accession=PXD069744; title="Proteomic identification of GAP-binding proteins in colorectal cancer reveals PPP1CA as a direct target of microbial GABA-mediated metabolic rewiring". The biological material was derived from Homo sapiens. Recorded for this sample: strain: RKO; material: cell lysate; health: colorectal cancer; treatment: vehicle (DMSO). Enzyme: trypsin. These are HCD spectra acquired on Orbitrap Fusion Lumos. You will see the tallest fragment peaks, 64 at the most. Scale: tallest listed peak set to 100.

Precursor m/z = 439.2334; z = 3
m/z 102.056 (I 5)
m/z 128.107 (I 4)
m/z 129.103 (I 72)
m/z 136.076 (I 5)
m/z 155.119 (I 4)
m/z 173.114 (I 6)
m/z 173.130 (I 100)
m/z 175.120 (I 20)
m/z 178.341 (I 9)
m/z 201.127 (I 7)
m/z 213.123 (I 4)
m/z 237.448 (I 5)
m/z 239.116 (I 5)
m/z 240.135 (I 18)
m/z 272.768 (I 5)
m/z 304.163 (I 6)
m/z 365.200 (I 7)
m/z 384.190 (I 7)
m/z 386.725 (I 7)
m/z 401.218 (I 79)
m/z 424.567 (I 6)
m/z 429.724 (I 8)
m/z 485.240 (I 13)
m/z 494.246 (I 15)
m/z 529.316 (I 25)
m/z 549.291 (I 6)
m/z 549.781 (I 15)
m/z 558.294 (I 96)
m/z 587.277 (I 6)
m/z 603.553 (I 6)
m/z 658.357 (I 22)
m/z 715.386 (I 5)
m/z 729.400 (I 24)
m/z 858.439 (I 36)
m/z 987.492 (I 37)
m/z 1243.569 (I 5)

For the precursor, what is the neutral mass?
1314.678 Da, which is the difference m/z − 1.00728 multiplied by 3.

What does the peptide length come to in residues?
11 residues.

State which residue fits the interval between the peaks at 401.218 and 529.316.
The residue mass of lysine (K) is 128.095, which matches the gap of 128.098.

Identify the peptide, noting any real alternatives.
TVKEEAEKPER (good)

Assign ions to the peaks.
a2 173.130, y9^2 558.294, y3 401.218, y8 987.492, y7 858.439, y4 529.316, y6 729.400, y5 658.357, y1 175.120, y8^2 494.246, y9-NH3^2 549.781, y8-H2O^2 485.240, y7^2 429.724, y6^2 365.200, y3-NH3 384.190, b2 201.127, y9-H2O^2 549.291, y2 304.163, immonium E 102.056

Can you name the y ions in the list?
y1, y2, y3, y4, y5, y6, y7, y8 and y9.

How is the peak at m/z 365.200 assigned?
At m/z 365.200: y6^2, corresponding to the last 6 residues (AEKPER), charge 2+.

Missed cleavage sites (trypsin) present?
Yes: after K3 (1 in all).